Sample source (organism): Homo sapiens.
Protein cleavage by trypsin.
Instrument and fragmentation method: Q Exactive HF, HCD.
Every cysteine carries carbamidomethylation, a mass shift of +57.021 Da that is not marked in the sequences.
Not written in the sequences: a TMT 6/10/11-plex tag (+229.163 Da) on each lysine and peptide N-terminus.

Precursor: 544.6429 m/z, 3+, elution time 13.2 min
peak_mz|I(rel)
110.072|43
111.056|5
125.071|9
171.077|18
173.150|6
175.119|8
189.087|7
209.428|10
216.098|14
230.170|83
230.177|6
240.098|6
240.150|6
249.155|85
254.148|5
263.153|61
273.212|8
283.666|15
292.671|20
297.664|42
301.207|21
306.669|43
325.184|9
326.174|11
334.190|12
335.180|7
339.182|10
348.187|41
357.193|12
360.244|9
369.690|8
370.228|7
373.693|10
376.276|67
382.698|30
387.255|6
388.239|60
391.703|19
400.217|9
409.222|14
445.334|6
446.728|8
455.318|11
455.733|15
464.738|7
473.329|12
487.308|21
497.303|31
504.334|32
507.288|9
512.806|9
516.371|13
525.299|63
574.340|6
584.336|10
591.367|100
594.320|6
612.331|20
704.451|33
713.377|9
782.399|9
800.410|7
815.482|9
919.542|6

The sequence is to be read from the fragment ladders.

Since the precursor at m/z 544.6429 has charge 3+, its neutral mass is 1630.907 Da.

y ladder, read from the C-terminal end, beginning with water plus a proton (19.018):
y1 376.276: +357.258 = K(+229.16)
y2 504.334: +128.058 = Q
y3 591.367: +87.033 = S
y4 704.451: +113.084 = L/I
y6 919.542: +215.091 = a mass that would fit N + T, or Q + S
From the end of the y ladder to the whole peptide (MH+): 712.37 = residues left unassigned

Reading from the N-terminal end, the b series starts at a proton (1.007):
b1 301.207: +300.200 = A with the terminal +229.16
b2 388.239: +87.032 = S
b3 525.299: +137.060 = H
b4 612.331: +87.032 = S
b5 713.377: +101.046 = T
b6 800.410: +87.033 = S

From b 800.410, y 704.451 and the neutral mass: 128.06 = Q

It matches ASHSTSQLSQK, which is 1630.904 Da by calculation. The steps do not tell L from I, so the letters chosen there are not shown by the ladders.

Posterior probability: 0.99
Annotation: 110.072 = immonium H; 171.077 = internal-ST-H2O; 189.087 = internal-ST; 216.098 = internal-SQ; 230.170 = whole tag; 254.148 = b3-H2O++; 263.153 = b3++; 273.212 = a1; 297.664 = b4-H2O++; 301.207 = b1; 306.669 = b4++; 348.187 = b5-H2O++; 357.193 = b5++; 360.244 = a2; 370.228 = b2-H2O; 376.276 = y1; 388.239 = b2; 391.703 = b6-H2O++; 455.733 = b7-H2O++; 464.738 = b7++; 487.308 = y2-NH3; 497.303 = a3; 504.334 = y2; 507.288 = b3-H2O; 525.299 = b3; 574.340 = y3-NH3; 584.336 = a4; 591.367 = y3; 594.320 = b4-H2O; 612.331 = b4; 704.451 = y4; 713.377 = b5; 782.399 = b6-H2O; 800.410 = b6; 815.482 = y5-NH3; 919.542 = y6